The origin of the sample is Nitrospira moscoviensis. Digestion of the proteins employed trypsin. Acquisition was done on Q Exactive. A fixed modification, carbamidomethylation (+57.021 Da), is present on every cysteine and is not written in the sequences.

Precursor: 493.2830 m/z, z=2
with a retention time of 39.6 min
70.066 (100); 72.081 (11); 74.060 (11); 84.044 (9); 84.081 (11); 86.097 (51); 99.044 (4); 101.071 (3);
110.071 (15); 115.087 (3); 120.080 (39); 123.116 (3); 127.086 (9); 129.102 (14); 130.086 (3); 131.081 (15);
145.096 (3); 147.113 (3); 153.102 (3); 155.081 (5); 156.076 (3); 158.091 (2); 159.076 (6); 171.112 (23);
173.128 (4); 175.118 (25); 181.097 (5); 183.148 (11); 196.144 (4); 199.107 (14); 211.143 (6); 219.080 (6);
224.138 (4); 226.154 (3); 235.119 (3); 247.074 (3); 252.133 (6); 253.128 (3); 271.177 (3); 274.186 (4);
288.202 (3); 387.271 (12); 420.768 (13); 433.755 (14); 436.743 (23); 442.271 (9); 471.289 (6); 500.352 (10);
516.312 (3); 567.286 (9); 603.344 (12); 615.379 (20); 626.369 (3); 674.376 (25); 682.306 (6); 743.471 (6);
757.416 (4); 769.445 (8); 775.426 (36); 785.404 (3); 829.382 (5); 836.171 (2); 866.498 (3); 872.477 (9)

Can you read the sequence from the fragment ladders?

The precursor m/z of 493.2830 at charge 2+ translates to a neutral mass of 984.551 Da.

Reading the y ions from the C-terminus, with water plus a proton (19.018) as the start:
y1 175.118: +156.100 = R
y2 288.202: +113.084 = L/I
y3 387.271: +99.069 = V
y4 516.312: +129.041 = E
y5 603.344: +87.032 = S
y6 674.376: +71.032 = A
y7 775.426: +101.050 = T
y8 872.477: +97.051 = P
Intact peptide (MH+) less the final y ion: 113.08 = L/I

Assigned peptide LPTASEVIR, theoretical mass 984.560 Da. These steps cannot tell L from I.

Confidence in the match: 99%
Interpreted peaks:
P immonium: 70.066
V immonium: 72.081
T immonium: 74.060
E-H2O immonium: 84.044
L/I immonium: 86.097
AS-CO internal: 131.081
y1-NH3: 158.091
AS internal: 159.076
PT-CO internal: 171.112
y1: 175.118
PT-H2O internal: 181.097
a2: 183.148
PT internal: 199.107
b2: 211.143
y2-NH3: 271.177
y2: 288.202
y3: 387.271
y8^2+: 436.743
y4: 516.312
y5: 603.344
y6: 674.376
y7-H2O: 757.416
y7: 775.426
y8: 872.477